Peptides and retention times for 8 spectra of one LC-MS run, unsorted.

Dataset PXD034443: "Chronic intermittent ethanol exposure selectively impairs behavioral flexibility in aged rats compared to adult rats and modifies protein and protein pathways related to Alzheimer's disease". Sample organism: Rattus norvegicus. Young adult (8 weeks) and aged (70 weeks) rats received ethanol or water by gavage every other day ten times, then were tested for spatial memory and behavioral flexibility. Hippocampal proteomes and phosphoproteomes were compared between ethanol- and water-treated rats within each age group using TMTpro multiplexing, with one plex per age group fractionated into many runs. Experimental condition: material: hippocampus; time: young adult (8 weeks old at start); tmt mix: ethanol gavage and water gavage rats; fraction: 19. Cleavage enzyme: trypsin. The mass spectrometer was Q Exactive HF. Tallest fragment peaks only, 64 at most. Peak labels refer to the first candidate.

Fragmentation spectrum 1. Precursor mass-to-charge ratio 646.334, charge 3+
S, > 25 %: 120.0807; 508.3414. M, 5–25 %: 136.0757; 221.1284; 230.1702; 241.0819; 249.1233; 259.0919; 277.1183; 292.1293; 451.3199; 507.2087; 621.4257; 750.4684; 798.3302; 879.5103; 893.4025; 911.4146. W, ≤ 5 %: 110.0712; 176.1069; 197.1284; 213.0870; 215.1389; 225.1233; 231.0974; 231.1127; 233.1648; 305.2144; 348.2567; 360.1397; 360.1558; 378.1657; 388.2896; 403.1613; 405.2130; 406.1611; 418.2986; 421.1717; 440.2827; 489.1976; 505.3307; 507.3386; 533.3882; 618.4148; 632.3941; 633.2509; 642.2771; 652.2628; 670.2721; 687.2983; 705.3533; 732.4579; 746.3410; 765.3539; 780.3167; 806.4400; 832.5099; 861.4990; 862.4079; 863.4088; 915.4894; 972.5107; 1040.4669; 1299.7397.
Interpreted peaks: [(451.3199, "y_1"), (508.3414, "y_2"), (621.4257, "y_3"), (750.4684, "y_4"), (879.5103, "y_5"), (249.1233, "b_2"), (378.1657, "b_3"), (507.2087, "b_4"), (670.2721, "b_5"), (798.3302, "b_6"), (911.4146, "b_7"), (732.4579, "y_4-H2O"), (861.4990, "y_5-H2O"), (231.1127, "b_2-H2O"), (360.1558, "b_3-H2O"), (489.1976, "b_4-H2O"), (652.2628, "b_5-H2O"), (780.3167, "b_6-H2O"), (893.4025, "b_7-H2O"), (1040.4669, "b_8-H2O"), (221.1284, "a_2"), (642.2771, "a_5"), (213.0870, "int(TE-H2O)"), (231.0974, "int(TE)"), (241.0819, "int(EE-H2O)"), (259.0919, "int(EE)"), (277.1183, "int(FE)"), (292.1293, "int(YQ)"), (360.1397, "int(TEE)"), (403.1613, "int(EYQ-H2O)"), (405.2130, "int(YQL)"), (406.1611, "int(FEE)"), (421.1717, "int(EYQ)"), (120.0807, "F immonium"), (136.0757, "Y immonium"), (305.2144, "cleaved tag")]
Possible peptides:
  FTEEYQLFEELGK[TMTpro] - firm, 99%
RT: 85.8 min

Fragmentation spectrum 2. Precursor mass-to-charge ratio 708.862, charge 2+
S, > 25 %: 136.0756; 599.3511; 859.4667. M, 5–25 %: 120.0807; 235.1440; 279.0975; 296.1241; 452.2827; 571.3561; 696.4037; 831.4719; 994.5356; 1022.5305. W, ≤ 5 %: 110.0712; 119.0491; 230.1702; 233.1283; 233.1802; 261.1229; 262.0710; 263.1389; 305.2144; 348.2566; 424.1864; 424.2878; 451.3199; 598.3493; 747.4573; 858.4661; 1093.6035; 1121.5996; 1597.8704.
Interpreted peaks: [(296.1241, "y_2"), (452.2827, "b_1"), (599.3511, "b_2"), (696.4037, "b_3"), (859.4667, "b_4"), (1022.5305, "b_5"), (1121.5996, "b_6"), (279.0975, "y_2-NH3"), (424.2878, "a_1"), (571.3561, "a_2"), (831.4719, "a_4"), (994.5356, "a_5"), (1093.6035, "a_6"), (233.1283, "int(PY-CO)"), (235.1440, "int(YV-CO)"), (261.1229, "int(PY)"), (263.1389, "int(YV)"), (424.1864, "int(PYY)"), (120.0807, "F immonium"), (136.0756, "Y immonium"), (305.2144, "cleaved tag")]
Possible peptides:
  [TMTpro]-FFPYYVYN - firm, 99%
RT: 99.0 min

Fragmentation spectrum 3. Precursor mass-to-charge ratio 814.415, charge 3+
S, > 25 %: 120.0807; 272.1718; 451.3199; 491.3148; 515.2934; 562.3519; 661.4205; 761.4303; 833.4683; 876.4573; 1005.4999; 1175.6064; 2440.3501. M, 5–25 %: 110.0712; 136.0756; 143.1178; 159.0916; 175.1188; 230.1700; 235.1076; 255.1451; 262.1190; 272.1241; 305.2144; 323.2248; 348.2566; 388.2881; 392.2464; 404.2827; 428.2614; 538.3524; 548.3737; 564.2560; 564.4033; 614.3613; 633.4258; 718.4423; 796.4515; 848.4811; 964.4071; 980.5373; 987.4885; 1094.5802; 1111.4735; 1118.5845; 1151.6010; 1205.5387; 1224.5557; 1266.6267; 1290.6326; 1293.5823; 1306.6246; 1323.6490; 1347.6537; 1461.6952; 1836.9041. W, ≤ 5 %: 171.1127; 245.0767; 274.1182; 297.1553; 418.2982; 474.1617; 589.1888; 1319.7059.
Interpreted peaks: [(175.1188, "y_1"), (272.1718, "y_2"), (428.2614, "y_4"), (515.2934, "y_5"), (614.3613, "y_6"), (761.4303, "y_7"), (876.4573, "y_8"), (1005.4999, "y_9"), (1118.5845, "y_10"), (1175.6064, "y_11"), (1290.6326, "y_12"), (1347.6537, "y_13"), (1461.6952, "y_14"), (392.2464, "b_1"), (491.3148, "b_2"), (562.3519, "b_3"), (661.4205, "b_4"), (718.4423, "b_5"), (833.4683, "b_6"), (980.5373, "b_7"), (1094.5802, "b_8"), (1151.6010, "b_9"), (1266.6267, "b_10"), (1323.6490, "b_11"), (255.1451, "y_2-NH3"), (987.4885, "y_9-H2O"), (1306.6246, "b_11-NH3"), (633.4258, "a_4"), (143.1178, "int(VA-CO)"), (171.1127, "int(VA)"), (245.0767, "int(ED)"), (262.1190, "int(FN)"), (272.1241, "int(VGD)"), (120.0807, "F immonium"), (305.2144, "cleaved tag")]
Possible peptides:
  [TMTpro]-SVAVGDFNGDGIEDFVSGVPR - firm, 99%
RT: 90.3 min

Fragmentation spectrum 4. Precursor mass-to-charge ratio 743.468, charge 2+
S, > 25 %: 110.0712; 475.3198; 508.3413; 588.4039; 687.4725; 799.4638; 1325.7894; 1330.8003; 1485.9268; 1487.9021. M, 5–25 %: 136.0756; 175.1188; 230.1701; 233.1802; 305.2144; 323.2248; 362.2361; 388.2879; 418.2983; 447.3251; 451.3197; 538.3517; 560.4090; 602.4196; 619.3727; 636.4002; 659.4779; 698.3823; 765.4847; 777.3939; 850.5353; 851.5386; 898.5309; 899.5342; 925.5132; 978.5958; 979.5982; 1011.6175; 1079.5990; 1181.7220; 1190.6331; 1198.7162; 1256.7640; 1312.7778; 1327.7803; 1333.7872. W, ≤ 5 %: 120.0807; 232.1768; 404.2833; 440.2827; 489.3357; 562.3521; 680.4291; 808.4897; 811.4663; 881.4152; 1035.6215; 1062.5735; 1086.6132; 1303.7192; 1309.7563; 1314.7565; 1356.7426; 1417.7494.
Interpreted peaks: [(451.3197, "y_1"), (508.3413, "y_2"), (636.4002, "y_3"), (799.4638, "y_4"), (898.5309, "y_5"), (1011.6175, "y_6"), (362.2361, "b_1"), (475.3198, "b_2"), (588.4039, "b_3"), (687.4725, "b_4"), (850.5353, "b_5"), (978.5958, "b_6"), (1035.6215, "b_7"), (619.3727, "y_3-NH3"), (447.3251, "a_2"), (560.4090, "a_3"), (659.4779, "a_4"), (1485.9268, "precursor"), (136.0756, "Y immonium"), (305.2144, "cleaved tag"), (899.5342, "y_5 isotope")]
Possible peptides:
  [TMTpro]-GLLVYQGK[TMTpro] - firm, 99%
RT: 64.0 min

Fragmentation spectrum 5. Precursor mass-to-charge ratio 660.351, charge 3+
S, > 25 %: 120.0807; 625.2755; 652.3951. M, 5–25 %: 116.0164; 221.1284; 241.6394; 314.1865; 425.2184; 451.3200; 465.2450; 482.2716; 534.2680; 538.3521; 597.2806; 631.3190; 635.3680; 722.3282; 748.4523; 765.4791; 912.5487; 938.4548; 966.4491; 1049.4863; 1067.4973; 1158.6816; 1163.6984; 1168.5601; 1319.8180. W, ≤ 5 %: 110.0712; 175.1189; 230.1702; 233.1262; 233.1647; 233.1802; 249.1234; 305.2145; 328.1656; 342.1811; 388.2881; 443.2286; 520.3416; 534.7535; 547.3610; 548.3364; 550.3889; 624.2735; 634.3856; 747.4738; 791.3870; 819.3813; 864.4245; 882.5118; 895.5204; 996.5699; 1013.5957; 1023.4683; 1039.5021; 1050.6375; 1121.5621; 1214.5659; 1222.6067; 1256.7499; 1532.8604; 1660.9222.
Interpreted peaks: [(451.3200, "y_1"), (538.3521, "y_2"), (652.3951, "y_3"), (765.4791, "y_4"), (912.5487, "y_5"), (1013.5957, "y_6"), (465.2450, "b_1"), (625.2755, "b_2"), (722.3282, "b_3"), (819.3813, "b_4"), (966.4491, "b_5"), (1067.4973, "b_6"), (1214.5659, "b_7"), (520.3416, "y_2-H2O"), (634.3856, "y_3-H2O"), (635.3680, "y_3-NH3"), (747.4738, "y_4-H2O"), (748.4523, "y_4-NH3"), (895.5204, "y_5-NH3"), (996.5699, "y_6-NH3"), (1049.4863, "b_6-H2O"), (597.2806, "a_2"), (791.3870, "a_4"), (938.4548, "a_5"), (1039.5021, "a_6"), (221.1284, "int(FT-CO)"), (249.1234, "int(FT)"), (342.1811, "int(PPF)"), (443.2286, "int(PPFT)"), (120.0807, "F immonium"), (305.2145, "cleaved tag")]
Possible peptides:
  [TMTpro]-C[Carbamidomethyl]C[Carbamidomethyl]PPFTFLNSK[TMTpro] - firm, 99%
RT: 79.1 min

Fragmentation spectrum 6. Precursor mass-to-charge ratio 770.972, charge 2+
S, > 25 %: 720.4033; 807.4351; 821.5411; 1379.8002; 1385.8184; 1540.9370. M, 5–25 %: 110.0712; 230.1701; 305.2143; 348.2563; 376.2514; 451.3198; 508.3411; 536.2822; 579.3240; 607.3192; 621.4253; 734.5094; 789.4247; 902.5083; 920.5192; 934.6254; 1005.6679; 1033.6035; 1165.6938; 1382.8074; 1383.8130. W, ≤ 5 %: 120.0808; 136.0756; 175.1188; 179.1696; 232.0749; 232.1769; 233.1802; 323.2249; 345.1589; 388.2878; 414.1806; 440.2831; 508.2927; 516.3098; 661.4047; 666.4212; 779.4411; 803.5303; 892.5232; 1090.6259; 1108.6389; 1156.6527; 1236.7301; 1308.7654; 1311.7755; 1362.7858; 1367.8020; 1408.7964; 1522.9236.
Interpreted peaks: [(451.3198, "y_1"), (508.3411, "y_2"), (621.4253, "y_3"), (734.5094, "y_4"), (821.5411, "y_5"), (934.6254, "y_6"), (1005.6679, "y_7"), (1165.6938, "y_8"), (376.2514, "b_1"), (536.2822, "b_2"), (607.3192, "b_3"), (720.4033, "b_4"), (807.4351, "b_5"), (920.5192, "b_6"), (1033.6035, "b_7"), (1090.6259, "b_8"), (803.5303, "y_5-H2O"), (789.4247, "b_5-H2O"), (902.5083, "b_6-H2O"), (348.2563, "a_1"), (508.2927, "a_2"), (579.3240, "a_3"), (779.4411, "a_5"), (892.5232, "a_6"), (1540.9370, "precursor"), (232.0749, "int(C[Carbamidomethyl]A)"), (345.1589, "int(C[Carbamidomethyl]AI)"), (305.2143, "cleaved tag")]
Possible peptides:
  [TMTpro]-AC[Carbamidomethyl]AISILGK[TMTpro] - firm, 99%
RT: 72.3 min

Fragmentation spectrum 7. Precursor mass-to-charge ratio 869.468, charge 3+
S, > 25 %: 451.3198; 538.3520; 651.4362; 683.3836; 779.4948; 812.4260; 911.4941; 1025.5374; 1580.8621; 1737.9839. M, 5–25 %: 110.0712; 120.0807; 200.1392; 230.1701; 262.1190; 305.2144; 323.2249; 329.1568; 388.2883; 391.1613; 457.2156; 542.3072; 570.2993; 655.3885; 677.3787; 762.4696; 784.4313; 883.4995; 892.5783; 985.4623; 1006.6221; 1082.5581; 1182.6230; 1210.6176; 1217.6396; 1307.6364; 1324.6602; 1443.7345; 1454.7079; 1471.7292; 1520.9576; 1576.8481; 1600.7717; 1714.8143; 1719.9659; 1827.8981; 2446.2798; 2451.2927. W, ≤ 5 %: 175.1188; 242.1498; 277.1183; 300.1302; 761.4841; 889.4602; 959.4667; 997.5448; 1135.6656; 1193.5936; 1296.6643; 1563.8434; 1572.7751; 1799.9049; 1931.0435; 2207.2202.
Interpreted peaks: [(451.3198, "y_1"), (538.3520, "y_2"), (651.4362, "y_3"), (779.4948, "y_4"), (892.5783, "y_5"), (1006.6221, "y_6"), (1135.6656, "y_7"), (329.1568, "b_3"), (457.2156, "b_4"), (570.2993, "b_5"), (683.3836, "b_6"), (812.4260, "b_7"), (911.4941, "b_8"), (1025.5374, "b_9"), (1082.5581, "b_10"), (1210.6176, "b_11"), (1324.6602, "b_12"), (1471.7292, "b_13"), (1600.7717, "b_14"), (1714.8143, "b_15"), (1827.8981, "b_16"), (761.4841, "y_4-H2O"), (762.4696, "y_4-NH3"), (1563.8434, "y_11-H2O"), (1193.5936, "b_11-NH3"), (1307.6364, "b_12-NH3"), (1454.7079, "b_13-NH3"), (542.3072, "a_5"), (655.3885, "a_6"), (784.4313, "a_7"), (883.4995, "a_8"), (997.5448, "a_9"), (1182.6230, "a_11"), (1296.6643, "a_12"), (1443.7345, "a_13"), (1572.7751, "a_14"), (1799.9049, "a_16"), (242.1498, "int(QI)"), (262.1190, "int(NF)"), (277.1183, "int(FE)"), (300.1302, "int(NGQ)"), (391.1613, "int(NFE)"), (120.0807, "F immonium"), (305.2144, "cleaved tag")]
Possible peptides:
  RGDQILEVNGQNFENIQLSK[TMTpro] - firm, 99%
RT: 70.1 min

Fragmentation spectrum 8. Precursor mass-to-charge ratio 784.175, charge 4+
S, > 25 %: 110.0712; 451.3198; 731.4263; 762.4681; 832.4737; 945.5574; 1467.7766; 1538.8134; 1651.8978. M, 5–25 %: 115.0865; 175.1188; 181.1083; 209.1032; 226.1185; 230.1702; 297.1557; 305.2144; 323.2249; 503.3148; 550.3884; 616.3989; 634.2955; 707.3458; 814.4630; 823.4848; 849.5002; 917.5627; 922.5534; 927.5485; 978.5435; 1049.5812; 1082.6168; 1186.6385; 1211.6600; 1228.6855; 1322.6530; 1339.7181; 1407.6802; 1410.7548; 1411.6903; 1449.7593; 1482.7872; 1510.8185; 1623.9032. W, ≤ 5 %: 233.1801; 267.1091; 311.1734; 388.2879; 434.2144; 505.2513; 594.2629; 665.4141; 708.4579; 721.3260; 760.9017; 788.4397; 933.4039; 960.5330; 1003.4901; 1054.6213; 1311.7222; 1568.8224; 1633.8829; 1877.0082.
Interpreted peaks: [(451.3198, "y_1"), (550.3884, "y_2"), (665.4141, "y_3"), (762.4681, "y_4"), (849.5002, "y_5"), (978.5435, "y_6"), (1049.5812, "y_7"), (1186.6385, "y_8"), (1482.7872, "y_11"), (503.3148, "b_2"), (616.3989, "b_3"), (731.4263, "b_4"), (832.4737, "b_5"), (945.5574, "b_6"), (1082.6168, "b_7"), (1211.6600, "b_8"), (1339.7181, "b_9"), (1410.7548, "b_10"), (1467.7766, "b_11"), (1538.8134, "b_12"), (1651.8978, "b_13"), (1877.0082, "b_15"), (960.5330, "y_6-H2O"), (814.4630, "b_5-H2O"), (927.5485, "b_6-H2O"), (1449.7593, "b_11-H2O"), (760.9017, "b_12-H2O(2+)"), (1633.8829, "b_13-H2O"), (917.5627, "a_6"), (1054.6213, "a_7"), (1311.7222, "a_9"), (1510.8185, "a_12"), (1623.9032, "a_13"), (181.1083, "int(AH-CO)"), (209.1032, "int(AH)"), (226.1185, "int(PQ)"), (267.1091, "int(HE)"), (297.1557, "int(PQA)"), (434.2144, "int(PQAH)"), (505.2513, "int(PQAHA)"), (634.2955, "int(PQAHAE)"), (110.0712, "H immonium"), (305.2144, "cleaved tag")]
Possible peptides:
  [TMTpro]-PTIDTLHEQAGALPQAHAESPDVK[TMTpro] - firm, 99%
RT: 54.6 min